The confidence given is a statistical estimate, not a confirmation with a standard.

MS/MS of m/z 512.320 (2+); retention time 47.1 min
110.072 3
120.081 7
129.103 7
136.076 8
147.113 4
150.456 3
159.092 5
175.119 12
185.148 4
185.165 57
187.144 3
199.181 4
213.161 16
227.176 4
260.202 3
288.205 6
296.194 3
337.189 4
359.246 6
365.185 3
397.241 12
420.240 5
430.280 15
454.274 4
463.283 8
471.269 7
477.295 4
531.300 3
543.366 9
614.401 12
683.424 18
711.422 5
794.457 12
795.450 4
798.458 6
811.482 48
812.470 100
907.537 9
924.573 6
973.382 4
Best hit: VLQS[Dehydrated]ALAAIR
Assignment confidence: fairly confident
Other contenders: none close
Modifications: dehydration on S4 | Molecular formula: C46H82N14O12 | Monoisotopic mass: 1022.6237 Da | Matched intensity: 53% | Cleavages seen: 9 of 9 | Observed mass: 1022.625 Da
Fragment matches:
  175.119 y1
  185.165 a2
  213.161 b2
  288.205 y2
  359.246 y3
  397.241 y8-H2O^2+
  430.280 y4
  454.274 y9-NH3^2+
  543.366 y5
  614.401 y6
  683.424 y7
  794.457 y8-NH3
  811.482 y8
  907.537 y9-NH3
  924.573 y9

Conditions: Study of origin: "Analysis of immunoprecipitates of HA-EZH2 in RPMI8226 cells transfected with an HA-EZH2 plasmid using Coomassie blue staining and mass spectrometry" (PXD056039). The sample material stems from Homo sapiens. Protease: trypsin. For these measurements the instrument was LTQ Orbitrap and fragmentation was done by HCD.